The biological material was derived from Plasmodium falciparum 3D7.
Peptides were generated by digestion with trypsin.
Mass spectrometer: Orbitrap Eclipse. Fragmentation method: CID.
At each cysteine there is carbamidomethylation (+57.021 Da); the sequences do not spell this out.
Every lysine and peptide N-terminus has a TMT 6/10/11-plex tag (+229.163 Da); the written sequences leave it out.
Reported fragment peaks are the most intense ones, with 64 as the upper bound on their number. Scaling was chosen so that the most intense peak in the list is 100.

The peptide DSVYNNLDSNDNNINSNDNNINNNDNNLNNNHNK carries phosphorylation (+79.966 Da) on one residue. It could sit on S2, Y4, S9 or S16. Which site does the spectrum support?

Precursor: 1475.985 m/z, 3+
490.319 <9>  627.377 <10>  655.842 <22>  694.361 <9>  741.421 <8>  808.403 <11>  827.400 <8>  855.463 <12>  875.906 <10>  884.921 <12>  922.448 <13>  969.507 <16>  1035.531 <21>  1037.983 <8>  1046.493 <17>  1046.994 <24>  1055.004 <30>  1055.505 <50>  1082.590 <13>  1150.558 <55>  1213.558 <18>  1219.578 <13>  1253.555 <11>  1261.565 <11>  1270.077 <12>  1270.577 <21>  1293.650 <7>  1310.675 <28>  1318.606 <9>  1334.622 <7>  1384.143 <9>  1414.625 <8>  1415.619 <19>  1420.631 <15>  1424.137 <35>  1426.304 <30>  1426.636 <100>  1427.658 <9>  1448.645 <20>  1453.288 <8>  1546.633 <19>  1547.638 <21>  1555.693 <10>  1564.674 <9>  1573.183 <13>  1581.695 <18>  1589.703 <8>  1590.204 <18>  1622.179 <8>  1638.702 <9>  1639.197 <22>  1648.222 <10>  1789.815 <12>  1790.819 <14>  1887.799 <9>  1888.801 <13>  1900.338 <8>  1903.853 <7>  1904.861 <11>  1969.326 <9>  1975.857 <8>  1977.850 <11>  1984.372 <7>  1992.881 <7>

Ion evidence (b6 at 922.448, b7 at 1035.531 and b8 at 1150.558) fits S9, not Y4. There is a fit between b6 at 922.448, b7 at 1035.531 and b8 at 1150.558 and S9, and none between b6 at 922.448, b7 at 1035.531 and b8 at 1150.558 and S2. Putting the modification on S9 matches y20 2+ at 1270.077, b11 at 1546.633 and b14 at 1887.799; putting it on S16 does not. Site = S9; peptide = DSVYNNLDS(+79.97)NDNNINSNDNNINNNDNNLNNNHNK.

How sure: 99%
Ions assigned:
* 490.319 = y2
* 627.377 = y3
* 741.421 = y4
* 855.463 = y5
* 969.507 = y6
* 1082.590 = y7
* 1310.675 = y9
* 655.842 = y9 2+
* 827.400 = y12 2+
* 1055.004 = y16 2+
* 1270.077 = y20 2+
* 1638.702 = y26 2+
* 694.361 = b4
* 808.403 = b5
* 922.448 = b6
* 1035.531 = b7
* 1150.558 = b8
* 1546.633 = b11
* 1887.799 = b14
* 1293.650 = y9-NH3
* 875.906 = y13-NH3 2+
* 1046.493 = y16-NH3 2+
* 1261.565 = y20-NH3 2+
* 1589.703 = y26-H3PO4 2+
* 1219.578 = b9-H3PO4
* 1448.645 = b11-H3PO4
* 1789.815 = b14-H3PO4
* 1903.853 = b15-H3PO4
* 1046.994 = y16-NH3 2+ 13C
* 1055.505 = y16 2+ 13C
* 1270.577 = y20 2+ 13C
* 1547.638 = b11 13C
* 1590.204 = y26-H3PO4 2+ 13C
* 1639.197 = y26 2+ 13C
* 1790.819 = b14-H3PO4 13C
* 1888.801 = b14 13C
* 1904.861 = b15-H3PO4 13C